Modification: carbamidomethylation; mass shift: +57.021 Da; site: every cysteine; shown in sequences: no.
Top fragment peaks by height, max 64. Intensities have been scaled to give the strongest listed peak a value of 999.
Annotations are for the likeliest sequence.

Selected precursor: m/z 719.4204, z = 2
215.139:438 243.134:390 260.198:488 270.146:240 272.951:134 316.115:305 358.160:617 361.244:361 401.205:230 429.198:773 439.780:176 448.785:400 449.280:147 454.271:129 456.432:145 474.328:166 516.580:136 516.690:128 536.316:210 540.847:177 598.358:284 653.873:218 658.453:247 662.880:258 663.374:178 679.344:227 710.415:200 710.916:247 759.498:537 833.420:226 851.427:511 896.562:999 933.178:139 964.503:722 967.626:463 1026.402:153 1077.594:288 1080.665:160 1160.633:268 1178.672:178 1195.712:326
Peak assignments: y2 +LK 260.198, y3 +T 361.244, y4 +L 474.328, y6 +AI 658.453, y7 +T 759.498, y8 +H 896.562, y8^2 448.785, y10 +AI 1080.665, y10^2 540.847, y11 +D 1195.712, y11^2 598.358, y12^2 +E 662.880, b2 +IE 243.134, b3 +D 358.160, b4 +A 429.198, b6 +IH 679.344, b8 +TA 851.427, b9 +I 964.503, b10 +L 1077.594, y8-H2O^2 439.780, y11-NH3 1178.672, y12-H2O^2 653.873, b8-H2O 833.420, b11-H2O 1160.633, a2 215.139, a4 401.205, prec-H2O^2 710.415, prec-NH3^2 710.916, int EDA 316.115
Top candidate: IEDAIHTAILTLK (confidence 85%) / LEDAIHTAILTLK (confidence 10%)
Mass alone cannot separate the I and L versions.
Modified residues: none; Calculated monoisotopic mass: 1436.8239 Da; Mass error: +1.6 ppm; Explained intensity: 83%; Backbone bonds with an ion: 11 of 12; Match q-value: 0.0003; Specificity: one end was not made by the enzyme; Stretches of unproven order: L12-K13

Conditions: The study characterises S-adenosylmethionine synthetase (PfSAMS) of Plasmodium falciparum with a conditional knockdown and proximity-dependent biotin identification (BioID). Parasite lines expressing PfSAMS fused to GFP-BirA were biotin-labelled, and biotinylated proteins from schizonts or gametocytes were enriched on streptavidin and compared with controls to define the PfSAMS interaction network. The proteins were cleaved with trypsin. Fragmentation: HCD.